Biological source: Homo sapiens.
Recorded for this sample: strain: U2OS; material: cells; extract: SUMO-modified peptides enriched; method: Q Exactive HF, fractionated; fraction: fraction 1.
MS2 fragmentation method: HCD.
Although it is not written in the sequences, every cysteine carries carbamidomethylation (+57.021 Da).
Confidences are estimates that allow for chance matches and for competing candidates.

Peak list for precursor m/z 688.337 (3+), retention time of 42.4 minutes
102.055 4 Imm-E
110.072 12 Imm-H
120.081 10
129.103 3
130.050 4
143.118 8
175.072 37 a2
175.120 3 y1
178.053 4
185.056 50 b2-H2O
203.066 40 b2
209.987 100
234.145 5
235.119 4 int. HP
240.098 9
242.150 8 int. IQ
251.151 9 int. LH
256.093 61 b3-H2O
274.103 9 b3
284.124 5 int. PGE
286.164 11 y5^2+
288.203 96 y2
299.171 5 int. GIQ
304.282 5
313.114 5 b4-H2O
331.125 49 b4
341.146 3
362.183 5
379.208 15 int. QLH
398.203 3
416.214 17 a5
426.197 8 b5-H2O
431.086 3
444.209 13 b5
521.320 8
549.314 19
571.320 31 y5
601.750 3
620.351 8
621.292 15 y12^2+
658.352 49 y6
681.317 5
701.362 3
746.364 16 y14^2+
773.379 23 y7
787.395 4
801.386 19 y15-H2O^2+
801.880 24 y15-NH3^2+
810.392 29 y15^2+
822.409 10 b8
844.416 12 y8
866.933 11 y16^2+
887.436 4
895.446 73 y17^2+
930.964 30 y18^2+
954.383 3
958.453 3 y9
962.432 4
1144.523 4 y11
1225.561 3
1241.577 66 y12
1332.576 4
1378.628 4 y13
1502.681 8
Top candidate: DSAGIQLHPGENADSPADIR
Probability: 99%
Modifications: none | Elemental formula: C85H135N27O33 | Calculated mass: 2061.9716 Da | Matched intensity: 79% | Bonds covered: 15 of 19 | Organism: Homo sapiens | Order taken from the database: D1-S2, G10-E11, P16-D18